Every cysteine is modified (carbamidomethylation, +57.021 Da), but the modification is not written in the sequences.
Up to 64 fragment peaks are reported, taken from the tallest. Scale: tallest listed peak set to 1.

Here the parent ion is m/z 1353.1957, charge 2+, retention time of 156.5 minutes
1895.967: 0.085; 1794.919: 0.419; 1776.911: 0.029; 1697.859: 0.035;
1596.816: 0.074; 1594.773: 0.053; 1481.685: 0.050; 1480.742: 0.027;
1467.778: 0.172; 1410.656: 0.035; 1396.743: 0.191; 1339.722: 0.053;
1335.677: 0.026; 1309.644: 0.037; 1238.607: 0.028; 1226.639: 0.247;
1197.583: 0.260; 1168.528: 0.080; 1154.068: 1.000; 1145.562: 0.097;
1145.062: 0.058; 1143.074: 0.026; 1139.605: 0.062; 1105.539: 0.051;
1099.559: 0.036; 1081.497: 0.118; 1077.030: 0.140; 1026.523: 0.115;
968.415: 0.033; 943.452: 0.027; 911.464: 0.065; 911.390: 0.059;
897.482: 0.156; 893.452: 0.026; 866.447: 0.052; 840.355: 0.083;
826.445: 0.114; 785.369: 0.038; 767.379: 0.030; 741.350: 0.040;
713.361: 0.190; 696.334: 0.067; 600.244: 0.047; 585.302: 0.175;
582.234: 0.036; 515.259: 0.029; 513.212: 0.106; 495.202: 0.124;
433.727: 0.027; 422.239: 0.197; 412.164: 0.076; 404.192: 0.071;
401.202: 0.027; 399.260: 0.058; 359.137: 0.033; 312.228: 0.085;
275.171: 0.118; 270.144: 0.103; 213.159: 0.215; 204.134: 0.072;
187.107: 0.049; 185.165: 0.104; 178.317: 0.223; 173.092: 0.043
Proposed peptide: IVVSPGPCTPTEAGISLEAIQYFAGK (0.99)
Monoisotopic mass: 2704.3782 Da; Intensity explained: 77%; Cleavages seen: 22 of 25; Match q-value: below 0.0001; Observed mass: 2704.377 Da; Stretches of unproven order: I1-V2, P7-C8, G25-K26
Peak assignments: {"185.165": "a2", "187.107": "y2-NH3", "204.134": "y2", "213.159": "b2", "275.171": "y3", "312.228": "b3", "359.137": "int PCT", "399.260": "b4", "401.202": "int SLEA", "412.164": "int PGPC", "422.239": "y4", "513.212": "int PGPCT", "585.302": "y5", "696.334": "y6-NH3", "713.361": "y6", "826.445": "y7", "893.452": "b9-H2O", "897.482": "y8", "911.464": "b9", "1026.523": "y9", "1077.030": "y20++", "1105.539": "y21++", "1139.605": "y10", "1145.062": "y22-H2O++", "1145.562": "y22-NH3++", "1154.068": "y22++", "1197.583": "y23++", "1226.639": "y11", "1238.607": "b12", "1309.644": "b13", "1339.722": "y12", "1396.743": "y13", "1467.778": "y14", "1596.816": "y15", "1697.859": "y16", "1776.911": "y17-H2O", "1794.919": "y17", "1895.967": "y18"}

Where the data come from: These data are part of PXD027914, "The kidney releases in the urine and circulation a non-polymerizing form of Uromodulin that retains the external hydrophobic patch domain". Sample conditions: organism: Homo sapiens; method: Orbitrap Fusion Lumos, trypsin digest, EThcD. Digest: trypsin. Acquired with HCD fragmentation.